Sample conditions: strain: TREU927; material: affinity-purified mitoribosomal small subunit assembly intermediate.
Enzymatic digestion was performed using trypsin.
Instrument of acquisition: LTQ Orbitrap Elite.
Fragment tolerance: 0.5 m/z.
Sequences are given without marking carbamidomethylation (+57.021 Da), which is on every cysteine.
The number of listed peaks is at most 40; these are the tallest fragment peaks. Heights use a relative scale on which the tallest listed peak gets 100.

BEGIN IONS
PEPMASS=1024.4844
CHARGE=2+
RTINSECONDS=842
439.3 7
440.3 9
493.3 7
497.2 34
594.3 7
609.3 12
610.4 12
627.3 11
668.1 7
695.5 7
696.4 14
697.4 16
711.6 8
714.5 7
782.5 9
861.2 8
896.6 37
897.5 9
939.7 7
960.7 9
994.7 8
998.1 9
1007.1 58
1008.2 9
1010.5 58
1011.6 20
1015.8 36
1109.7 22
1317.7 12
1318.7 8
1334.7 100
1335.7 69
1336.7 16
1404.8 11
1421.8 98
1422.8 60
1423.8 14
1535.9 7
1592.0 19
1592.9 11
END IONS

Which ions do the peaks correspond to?
1334.7: y(14) | 1421.8: y(15) | 1335.7: y(14) 13C | 1422.8: y(15) 13C | 1010.5: y(11) | 896.6: y(10) | 1015.8: precursor-H2O^2+ | 497.2: b(6)-NH3 | 1109.7: y(12) | 1011.6: y(11) 13C | 1592.0: y(17) | 697.4: b(8)-NH3 | 696.4: b(8)-H2O | 609.3: b(7)-H2O | 1317.7: y(14)-NH3 | 627.3: b(7) | 1404.8: y(15)-NH3 | 1592.9: y(17) 13C | 960.7: y(21)^2+ | 440.3: b(5)-NH3 | 897.5: y(10) 13C | 782.5: y(8) | 861.2: y(18)^2+ | 711.6: y(15)^2+ | 1318.7: y(14)-NH3 13C | 493.3: y(5) | 594.3: y(6) | 668.1: y(14)^2+ | 695.5: y(7) | 939.7: b(10) | 439.3: b(5)-H2O | 714.5: b(8)

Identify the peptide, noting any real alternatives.
QGAAEGISPQVNGGSTTSGSSR
Match probability: 99%

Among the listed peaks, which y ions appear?
y5, y6, y7, y8, y10, y11, y12, y14, y15, y17, y18 and y21.